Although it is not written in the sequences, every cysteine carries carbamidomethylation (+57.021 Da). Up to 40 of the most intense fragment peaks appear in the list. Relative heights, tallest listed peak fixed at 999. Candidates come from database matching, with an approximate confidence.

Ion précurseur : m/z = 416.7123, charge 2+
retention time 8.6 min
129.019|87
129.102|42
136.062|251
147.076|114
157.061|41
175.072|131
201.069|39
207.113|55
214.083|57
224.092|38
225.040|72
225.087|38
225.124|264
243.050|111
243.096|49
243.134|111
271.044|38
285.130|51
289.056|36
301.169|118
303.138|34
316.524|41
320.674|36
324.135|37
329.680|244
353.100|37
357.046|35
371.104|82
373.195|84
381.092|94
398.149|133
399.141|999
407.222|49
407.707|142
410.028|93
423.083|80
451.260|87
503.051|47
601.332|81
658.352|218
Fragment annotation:
601.332  y5
301.169  y5^2
658.352  y6 +G
329.680  y6^2
373.195  y7^2 +S
175.072  b2 +SS
320.674  y6-H2O^2
157.061  b2-H2O
214.083  b3-H2O
147.076  a2
407.707  precursor-H2O^2
Interpretation: SSGPERSI
Reliability: 80%
Lower-ranked matches: SSGPDLTR (confidence 10%)
Precursor neutral mass: 831.410 Da

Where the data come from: The sample originates from Homo sapiens. Sample details: strain: A375; material: melanoma cells; genotype: wild type; extract: MHC class I immunopeptides (mild acid elution); method: Orbitrap Astral, data dependent acquisition. No protease digestion was performed before the peptides were measured. The experiment used HCD for fragmentation.